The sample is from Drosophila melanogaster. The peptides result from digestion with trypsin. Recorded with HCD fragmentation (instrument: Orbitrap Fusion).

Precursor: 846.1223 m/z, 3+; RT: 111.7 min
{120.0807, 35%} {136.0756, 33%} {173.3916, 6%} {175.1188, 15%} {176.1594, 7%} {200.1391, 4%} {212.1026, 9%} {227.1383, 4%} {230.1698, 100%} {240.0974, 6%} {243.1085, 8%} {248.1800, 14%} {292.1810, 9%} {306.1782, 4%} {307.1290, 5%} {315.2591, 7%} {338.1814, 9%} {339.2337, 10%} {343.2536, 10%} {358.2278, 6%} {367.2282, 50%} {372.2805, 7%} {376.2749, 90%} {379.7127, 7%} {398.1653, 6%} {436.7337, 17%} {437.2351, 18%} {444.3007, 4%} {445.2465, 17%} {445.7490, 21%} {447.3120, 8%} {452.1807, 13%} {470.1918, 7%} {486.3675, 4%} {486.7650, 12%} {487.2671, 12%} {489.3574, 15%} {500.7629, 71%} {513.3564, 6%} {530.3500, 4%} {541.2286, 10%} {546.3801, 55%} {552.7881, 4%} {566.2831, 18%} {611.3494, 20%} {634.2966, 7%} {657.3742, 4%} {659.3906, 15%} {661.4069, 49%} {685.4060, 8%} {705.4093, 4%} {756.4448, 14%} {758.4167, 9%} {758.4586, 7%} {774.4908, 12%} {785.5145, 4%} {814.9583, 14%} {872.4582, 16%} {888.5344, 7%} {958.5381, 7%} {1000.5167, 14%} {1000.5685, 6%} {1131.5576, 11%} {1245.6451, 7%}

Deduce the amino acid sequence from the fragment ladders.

For the precursor at m/z 846.1223 in charge state 3+, the neutral mass is 2535.345 Da.

y series, read from the C-terminus, beginning at water plus a proton (19.018):
y1 376.2749: +357.2571 = K(+229.16)
y2 489.3574: +113.0825 = L/I
y3 546.3801: +57.0227 = G
y4 661.4069: +115.0268 = D
y5 774.4908: +113.0839 = L/I
y6 888.5344: +114.0436 = N
Last y -> MH+ (whole peptide): 1647.82 = an unresolved gap

b-ion ladder, read starting at the N-terminus, from a single proton (1.007):
b1 367.2282: +366.2209 = H with the terminal +229.16
b3 611.3494: +244.1212 = perhaps F + P, or L/I + M (order unknown)
b4 758.4167: +147.0673 = F
b5 872.4582: +114.0415 = N
b6 1000.5167: +128.0585 = Q
b7 1131.5576: +131.0409 = M

Between the cleavages of b 1131.5576 and y 888.5344, by the precursor mass: 517.27 = an unresolved gap

So far the sequence reads [+229.1629]-H<244.1212>FNQM<517.27>NLDGLK[+229.1629], with masses in place of the unread parts. Each L may be isoleucine.

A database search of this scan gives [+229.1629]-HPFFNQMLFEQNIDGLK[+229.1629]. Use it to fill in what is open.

The gap of 244.1212 is PF, calculated 244.121.
The gap of 517.27 is LFEQ, calculated 517.254.
The whole peptide comes to 2535.335 Da, against 2535.345 measured.

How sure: 99%
What each peak is: 376.27 -> y1 +K[+229.1629], 489.36 -> y2 +L, 546.38 -> y3 +G, 661.41 -> y4 +D, 774.49 -> y5 +I, 888.53 -> y6 +N, 367.23 -> b1 +[+229.1629]-H, 611.35 -> b3 +PF, 306.18 -> b3²⁺, 758.42 -> b4 +F, 379.71 -> b4²⁺, 872.46 -> b5 +N, 436.73 -> b5²⁺, 1000.52 -> b6 +Q, 500.76 -> b6²⁺, 1131.56 -> b7 +M, 566.28 -> b7²⁺, 339.23 -> a1, 243.11 -> int(NQ), 634.30 -> int(PFFNQ), 120.08 -> imm(F), 230.17 -> tag ion, 437.24 -> b5²⁺ isotope